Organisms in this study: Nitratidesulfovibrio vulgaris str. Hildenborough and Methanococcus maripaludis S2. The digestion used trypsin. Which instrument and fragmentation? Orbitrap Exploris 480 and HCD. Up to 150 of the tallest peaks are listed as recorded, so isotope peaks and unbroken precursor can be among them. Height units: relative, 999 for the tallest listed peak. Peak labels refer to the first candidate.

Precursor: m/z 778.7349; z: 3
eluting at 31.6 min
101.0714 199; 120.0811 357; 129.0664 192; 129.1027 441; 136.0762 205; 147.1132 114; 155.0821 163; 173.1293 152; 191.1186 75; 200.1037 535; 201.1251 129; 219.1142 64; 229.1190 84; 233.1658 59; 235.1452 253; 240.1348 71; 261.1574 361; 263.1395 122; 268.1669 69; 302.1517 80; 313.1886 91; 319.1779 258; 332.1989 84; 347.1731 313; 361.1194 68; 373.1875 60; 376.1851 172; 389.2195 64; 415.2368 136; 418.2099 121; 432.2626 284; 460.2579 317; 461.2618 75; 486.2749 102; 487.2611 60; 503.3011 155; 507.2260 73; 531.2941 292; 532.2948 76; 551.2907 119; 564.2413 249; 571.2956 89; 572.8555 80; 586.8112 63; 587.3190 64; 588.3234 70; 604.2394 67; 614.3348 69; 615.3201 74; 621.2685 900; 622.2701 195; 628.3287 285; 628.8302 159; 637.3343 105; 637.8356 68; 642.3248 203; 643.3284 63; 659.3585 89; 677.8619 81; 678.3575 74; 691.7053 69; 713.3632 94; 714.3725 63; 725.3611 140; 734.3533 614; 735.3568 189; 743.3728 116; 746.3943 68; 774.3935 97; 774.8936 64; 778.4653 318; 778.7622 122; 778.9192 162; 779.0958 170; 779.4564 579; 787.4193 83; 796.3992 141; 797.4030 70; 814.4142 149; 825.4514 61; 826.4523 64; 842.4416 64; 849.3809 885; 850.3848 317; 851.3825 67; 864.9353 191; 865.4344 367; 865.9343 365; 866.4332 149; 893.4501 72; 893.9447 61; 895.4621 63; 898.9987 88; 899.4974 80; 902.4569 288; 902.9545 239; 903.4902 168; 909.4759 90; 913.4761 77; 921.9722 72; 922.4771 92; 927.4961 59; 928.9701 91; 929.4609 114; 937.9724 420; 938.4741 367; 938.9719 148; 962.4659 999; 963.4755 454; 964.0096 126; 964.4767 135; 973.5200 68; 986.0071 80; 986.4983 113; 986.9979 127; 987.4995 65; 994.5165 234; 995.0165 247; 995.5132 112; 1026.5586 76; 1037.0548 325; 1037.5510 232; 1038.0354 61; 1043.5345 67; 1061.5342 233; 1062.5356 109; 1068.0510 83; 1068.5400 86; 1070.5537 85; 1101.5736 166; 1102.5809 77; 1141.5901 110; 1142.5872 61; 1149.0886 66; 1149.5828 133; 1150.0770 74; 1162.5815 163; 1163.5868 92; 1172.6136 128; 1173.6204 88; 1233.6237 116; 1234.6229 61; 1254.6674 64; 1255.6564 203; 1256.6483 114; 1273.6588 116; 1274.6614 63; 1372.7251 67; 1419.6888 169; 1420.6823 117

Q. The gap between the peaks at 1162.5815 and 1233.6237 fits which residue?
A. Gap 71.0422: alanine (A), residue mass 71.0371.

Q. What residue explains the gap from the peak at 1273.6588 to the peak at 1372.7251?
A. The step is 99.0663; valine (V) has residue mass 99.0684 and matches it.

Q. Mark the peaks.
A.
962.4659 → y9
621.2685 → y6
849.3809 → y8
734.3533 → y7
200.1037 → b3
963.4755 → y9 M+1
129.1027 → y1-H2O
937.9724 → y19++
865.4344 → y17-NH3++
938.4741 → y19++ M+1
865.9343 → y17-NH3++ M+1
261.1574 → y2
120.0811 → F immonium
460.2579 → b5
850.3848 → y8 M+1
347.1731 → b4
531.2941 → b6
902.4569 → y18++
628.3287 → b14-H2O++
432.2626 → a5
319.1779 → a4
995.0165 → y20++ M+1
902.9545 → y18++ M+1
994.5165 → y20++
1061.5342 → y10
1255.6564 → b14-H2O
101.0714 → a2
622.2701 → y6 M+1
129.0664 → b2
864.9353 → y17-H2O++
735.3568 → y7 M+1
376.1851 → y3
1419.6888 → y14
1101.5736 → b12
1162.5815 → y11
628.8302 → b14-H2O++ M+1
503.3011 → a6
173.1293 → internal TV-CO
866.4332 → y17-NH3++ M+2
938.9719 → y19++ M+2
964.4767 → y9 M+2
201.1251 → internal TV
1172.6136 → b13
551.2907 → b12++
1420.6823 → y14 M+1
1273.6588 → b14
1233.6237 → y12
147.1132 → y1
929.4609 → y19-NH3++
995.5132 → y20++ M+2
1062.5356 → y10 M+1
637.3343 → b14++
774.3935 → y15++
1163.5868 → y11 M+1
313.1886 → internal LAGA
928.9701 → y19-H2O++
659.3585 → b8
1173.6204 → b13 M+1
229.1190 → internal ID
332.1989 → internal AFL
787.4193 → b9
1068.0510 → y21++
677.8619 → b15-H2O++
986.0071 → y20-NH3++
1102.5809 → b12 M+1
532.2948 → b6 M+1
191.1186 → internal AF-CO
461.2618 → b5 M+1
678.3575 → b15-H2O++ M+1
507.2260 → y4
893.4501 → y18-H2O++
637.8356 → b14++ M+1
361.1194 → internal MDN
851.3825 → y8 M+2
604.2394 → y6-NH3
1372.7251 → b15
774.8936 → y15++ M+1
389.2195 → internal FLAG
219.1142 → internal AF
586.8112 → b13++
1274.6614 → b14 M+1
1234.6229 → y12 M+1
893.9447 → y18-H2O++ M+1

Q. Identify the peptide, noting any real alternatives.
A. GAAFLAGAQKGEATVIDIGGMDNK
Reliability: confident, 99%